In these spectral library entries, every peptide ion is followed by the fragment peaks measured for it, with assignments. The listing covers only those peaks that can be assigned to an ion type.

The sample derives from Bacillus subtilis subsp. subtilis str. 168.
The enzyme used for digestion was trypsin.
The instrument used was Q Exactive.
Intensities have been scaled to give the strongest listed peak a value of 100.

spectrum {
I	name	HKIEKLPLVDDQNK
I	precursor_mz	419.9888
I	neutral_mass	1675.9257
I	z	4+
mz | Relative intensity | Ion
--- | --- | ---
101.072 | 4 | imm Q
110.072 | 31 | imm H
129.102 | 100 | y1-H2O
130.086 | 16 | y1-NH3
147.113 | 30 | y1
244.130 | 4 | y2-NH3
248.150 | 4 | b2-H2O
261.156 | 13 | y2
266.162 | 11 | b2
359.120 | 3 | internal DDQ
361.236 | 4 | b3-H2O
366.233 | 7 | b6-H2O 2+
372.188 | 8 | y3-NH3
389.213 | 5 | y3
504.241 | 16 | y4
619.269 | 47 | y5
718.339 | 6 | y6
731.445 | 4 | b6-H2O
749.465 | 20 | b6
818.525 | 14 | a7
846.515 | 23 | b7
931.607 | 39 | a8
959.601 | 25 | b8
}
Match confidence: almost certain